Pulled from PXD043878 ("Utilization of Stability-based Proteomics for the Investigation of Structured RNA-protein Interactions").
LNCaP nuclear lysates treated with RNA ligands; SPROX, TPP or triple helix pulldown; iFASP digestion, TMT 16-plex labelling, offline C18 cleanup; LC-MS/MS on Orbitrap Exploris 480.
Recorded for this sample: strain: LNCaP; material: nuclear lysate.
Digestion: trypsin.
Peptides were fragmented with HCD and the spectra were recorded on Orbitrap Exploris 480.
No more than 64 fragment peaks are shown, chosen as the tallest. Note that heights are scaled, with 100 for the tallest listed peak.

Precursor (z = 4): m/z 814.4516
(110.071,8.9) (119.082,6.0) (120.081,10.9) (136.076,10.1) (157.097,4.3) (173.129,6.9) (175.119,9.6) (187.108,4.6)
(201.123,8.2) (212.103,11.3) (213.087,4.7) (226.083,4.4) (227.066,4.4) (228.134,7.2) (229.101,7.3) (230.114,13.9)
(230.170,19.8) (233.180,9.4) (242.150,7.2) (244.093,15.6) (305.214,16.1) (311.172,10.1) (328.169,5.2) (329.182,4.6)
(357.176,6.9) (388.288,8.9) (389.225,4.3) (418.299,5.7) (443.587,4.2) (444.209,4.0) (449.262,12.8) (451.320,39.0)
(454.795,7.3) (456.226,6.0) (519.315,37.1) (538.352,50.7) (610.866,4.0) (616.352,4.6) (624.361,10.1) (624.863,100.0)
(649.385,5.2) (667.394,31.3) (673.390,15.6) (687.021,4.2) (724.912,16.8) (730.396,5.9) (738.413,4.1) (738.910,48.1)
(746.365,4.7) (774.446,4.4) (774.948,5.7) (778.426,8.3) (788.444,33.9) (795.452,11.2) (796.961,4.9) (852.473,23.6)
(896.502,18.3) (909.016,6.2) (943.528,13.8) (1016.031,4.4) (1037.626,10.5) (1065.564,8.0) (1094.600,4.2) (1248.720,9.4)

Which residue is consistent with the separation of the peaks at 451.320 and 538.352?
The gap equals 87.032 and corresponds to serine (S), which has a residue mass of 87.032.

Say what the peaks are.
int LS-CO at 173.129 | int LS at 201.123 | int PN at 212.103 | int VQ at 228.134 | int PM at 229.101 | int TQ at 230.114 | int QL at 242.150 | int QD at 244.093 | cleaved tag at 305.214 | int QLS-H2O at 311.172 | int PMV at 328.169 | int QLS at 329.182 | int IQD at 357.176 | y4-H2O²⁺ at 389.225 | int SIQD at 444.209 | y1 at 451.320 | b3²⁺ at 454.795 | int PMVQ at 456.226 | b4²⁺ at 519.315 | y2 at 538.352 | b6-NH3²⁺ at 616.352 | b6²⁺ at 624.863 | y3-H2O at 649.385 | y3 at 667.394 | b7²⁺ at 673.390 | b8-NH3²⁺ at 730.396 | b8²⁺ at 738.910 | y4-NH3 at 778.426 | b9²⁺ at 788.444 | y4 at 795.452 | b10²⁺ at 852.473 | y5 at 896.502 | b11²⁺ at 909.016 | b12-H2O²⁺ at 943.528 | b4 at 1037.626 | b6 at 1248.720

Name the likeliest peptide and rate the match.
(tmtpro)-GNK(tmtpro)EPNPMVQLSIQDVTQESK(tmtpro) (0.99)

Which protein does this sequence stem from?
Extended synaptotagmin-1 (ESYT1, Q9BSJ8), residues 495 to 515.

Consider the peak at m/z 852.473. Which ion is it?
That peak, m/z 852.473, is b10²⁺: the first 10 residues (GNKEPNPMVQ), charge 2+.